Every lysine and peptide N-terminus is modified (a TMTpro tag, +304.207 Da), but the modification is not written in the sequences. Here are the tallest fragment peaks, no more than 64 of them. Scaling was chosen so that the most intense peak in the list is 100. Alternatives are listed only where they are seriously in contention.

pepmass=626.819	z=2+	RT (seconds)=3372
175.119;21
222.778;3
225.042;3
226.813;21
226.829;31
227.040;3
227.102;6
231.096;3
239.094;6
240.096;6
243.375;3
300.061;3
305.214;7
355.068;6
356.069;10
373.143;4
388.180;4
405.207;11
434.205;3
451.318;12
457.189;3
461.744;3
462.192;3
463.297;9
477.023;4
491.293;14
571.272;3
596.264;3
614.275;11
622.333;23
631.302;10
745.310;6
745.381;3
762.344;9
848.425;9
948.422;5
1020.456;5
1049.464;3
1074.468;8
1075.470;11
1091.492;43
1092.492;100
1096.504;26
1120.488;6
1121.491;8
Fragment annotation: 175.12 y1 +R; 405.21 y3 +TE; 631.30 y5 +PE; 762.34 y6 +M; 491.29 b1 +W; 622.33 b2 +M; 848.43 b4 +PE; 388.18 y3-NH3; 614.28 y5-NH3; 745.31 y6-NH3; 463.30 a1; 457.19 internal PETE; 305.21 intact tag
Interpretation: WMPETER
Match confidence: 95%
Mods: only the fixed ones
Intensity explained: 28%
Bonds covered: 4 of 6
Observed mass: 1251.623 Da
Order not shown by the fragments: P3-E4, T5-E6

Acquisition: Digestion enzyme: trypsin. Instrument used: Orbitrap Fusion Lumos.